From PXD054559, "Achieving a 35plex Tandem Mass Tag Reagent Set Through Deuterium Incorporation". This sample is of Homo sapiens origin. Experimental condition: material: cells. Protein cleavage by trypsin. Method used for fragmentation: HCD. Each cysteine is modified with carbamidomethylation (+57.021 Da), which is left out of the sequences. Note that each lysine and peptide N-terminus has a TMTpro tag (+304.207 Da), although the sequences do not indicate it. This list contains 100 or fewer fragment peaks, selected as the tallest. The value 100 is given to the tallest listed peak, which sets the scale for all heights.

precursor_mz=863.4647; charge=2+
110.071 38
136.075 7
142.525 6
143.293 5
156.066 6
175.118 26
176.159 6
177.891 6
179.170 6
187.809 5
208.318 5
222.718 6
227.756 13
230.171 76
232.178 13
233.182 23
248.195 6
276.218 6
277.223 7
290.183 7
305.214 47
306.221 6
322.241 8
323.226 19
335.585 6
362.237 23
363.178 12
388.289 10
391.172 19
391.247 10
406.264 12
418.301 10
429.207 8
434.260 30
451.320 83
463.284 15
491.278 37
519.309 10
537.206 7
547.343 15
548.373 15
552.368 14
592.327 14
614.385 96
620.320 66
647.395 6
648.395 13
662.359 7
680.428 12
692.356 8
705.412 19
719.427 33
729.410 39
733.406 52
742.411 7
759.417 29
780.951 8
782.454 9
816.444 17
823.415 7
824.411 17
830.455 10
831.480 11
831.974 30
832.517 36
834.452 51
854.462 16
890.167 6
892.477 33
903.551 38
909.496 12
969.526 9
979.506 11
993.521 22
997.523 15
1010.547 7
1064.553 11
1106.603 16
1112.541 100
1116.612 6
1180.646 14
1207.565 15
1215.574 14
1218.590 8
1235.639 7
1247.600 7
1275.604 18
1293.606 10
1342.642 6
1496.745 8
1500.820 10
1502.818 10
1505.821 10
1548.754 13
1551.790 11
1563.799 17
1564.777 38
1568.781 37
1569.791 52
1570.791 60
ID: GEELTYDYK (0.99)
Modifications: only the fixed ones | Precursor mass error: +1.8 ppm | Cleavages seen: 8 of 8 | Precursor neutral mass: 1724.915 Da | Residues the ladder does not order: none
Peak identities: 136.08 is Y immonium, 305.21 is tag ion, 362.24 is b1, 451.32 is y1, 463.28 is a2, 491.28 is b2, 592.33 is a3, 614.39 is y2, 620.32 is b3, 705.41 is a4, 729.41 is y3, 733.41 is b4, 816.44 is b5-H2O, 834.45 is b5, 854.46 is precursor-H2O^2+, 892.48 is y4, 969.53 is a6, 979.51 is b6-H2O, 993.52 is y5, 997.52 is b6, 1106.60 is y6, 1112.54 is b7, 1235.64 is y7, 1275.60 is b8